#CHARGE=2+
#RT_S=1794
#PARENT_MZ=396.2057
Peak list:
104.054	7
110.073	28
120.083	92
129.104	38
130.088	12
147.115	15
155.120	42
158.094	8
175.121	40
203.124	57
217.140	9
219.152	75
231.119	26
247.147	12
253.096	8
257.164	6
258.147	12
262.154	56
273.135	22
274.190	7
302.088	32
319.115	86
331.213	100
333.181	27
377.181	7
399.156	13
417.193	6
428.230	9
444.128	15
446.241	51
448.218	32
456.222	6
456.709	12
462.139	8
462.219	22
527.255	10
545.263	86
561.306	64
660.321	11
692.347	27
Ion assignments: y1 +K (147.115), y3 +GE (333.181), y5 +PD (545.263), y5^2 (273.135), b2 +VF (247.147), y1-H2O (129.104), y1-NH3 (130.088), y2-H2O (258.147), y5-H2O (527.255), a2 (219.152), int. PDGE (399.156), F immonium (120.083)
Interpretation: VFPDGEK
Estimated confidence: more likely than not
Other candidates: none in contention
Observed mass: 790.397 Da

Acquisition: Conditions of this sample: material: bacterial cells; medium: meat simulation medium; time: exponential growth phase. Proteolysis was carried out with trypsin. Run on Q Exactive HF-X, fragmented with HCD.